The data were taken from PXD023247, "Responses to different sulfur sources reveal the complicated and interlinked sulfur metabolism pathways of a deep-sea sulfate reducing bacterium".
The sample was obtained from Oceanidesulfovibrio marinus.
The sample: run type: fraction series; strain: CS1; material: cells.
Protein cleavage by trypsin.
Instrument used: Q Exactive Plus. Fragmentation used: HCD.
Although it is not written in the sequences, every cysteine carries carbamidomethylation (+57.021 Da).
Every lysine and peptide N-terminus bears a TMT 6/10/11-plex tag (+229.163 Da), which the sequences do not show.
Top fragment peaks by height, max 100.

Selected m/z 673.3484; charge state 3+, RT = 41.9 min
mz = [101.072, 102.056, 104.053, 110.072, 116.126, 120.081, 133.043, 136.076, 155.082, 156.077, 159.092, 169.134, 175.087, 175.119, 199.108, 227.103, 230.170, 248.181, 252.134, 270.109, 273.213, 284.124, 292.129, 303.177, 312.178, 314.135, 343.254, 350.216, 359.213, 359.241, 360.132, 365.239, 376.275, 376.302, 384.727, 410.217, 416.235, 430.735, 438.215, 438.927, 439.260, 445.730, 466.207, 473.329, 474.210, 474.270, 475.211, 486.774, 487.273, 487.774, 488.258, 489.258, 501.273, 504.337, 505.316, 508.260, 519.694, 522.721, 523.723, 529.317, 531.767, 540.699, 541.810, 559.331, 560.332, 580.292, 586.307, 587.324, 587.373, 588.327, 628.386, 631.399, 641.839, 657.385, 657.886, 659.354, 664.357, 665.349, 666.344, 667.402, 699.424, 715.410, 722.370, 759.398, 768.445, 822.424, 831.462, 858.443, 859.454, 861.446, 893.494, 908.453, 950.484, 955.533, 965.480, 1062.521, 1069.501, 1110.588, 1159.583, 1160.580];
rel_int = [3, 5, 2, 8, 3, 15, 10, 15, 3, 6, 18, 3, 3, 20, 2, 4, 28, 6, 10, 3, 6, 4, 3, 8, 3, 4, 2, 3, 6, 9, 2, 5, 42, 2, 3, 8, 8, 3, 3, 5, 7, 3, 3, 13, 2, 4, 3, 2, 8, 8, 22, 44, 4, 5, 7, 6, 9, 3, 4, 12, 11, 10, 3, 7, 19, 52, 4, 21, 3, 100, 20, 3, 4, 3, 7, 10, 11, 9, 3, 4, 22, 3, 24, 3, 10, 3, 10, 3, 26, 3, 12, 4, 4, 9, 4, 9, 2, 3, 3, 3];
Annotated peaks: 376.275 [y1 +K], 505.316 [y2 +E], 665.349 [y3 +C], 722.370 [y4 +G], 908.453 [y5 +W], 965.480 [y6 +G], 1062.521 [y7 +P], 531.767 [y7++], 1159.583 [y8 +P], 580.292 [y8++], 416.235 [b2 +AD], 529.317 [b3 +L], 628.386 [b4 +V], 699.424 [b5 +A], 859.454 [b6 +C], 1110.588 [b9 +PPG], 273.213 [a1], 831.462 [a6], 252.134 [PPG internal], 438.215 [PPGW internal], 102.056 [imm(E)], 133.043 [imm(C(cam))], 159.092 [imm(W)], 230.170 [whole tag], 1160.580 [y8 13C]
Proposed sequence: ADLVACPPGWGCEK (99%)
Precursor error: +3.3 ppm; Share of listed intensity explained: 38%; Bonds covered: 12 of 13; From protein: Glycine betaine/L-proline ABC transporter substrate-binding protein ProX (proX, A0A6P1ZF96); Protein positions: 155-168; Taxon: Oceanidesulfovibrio marinus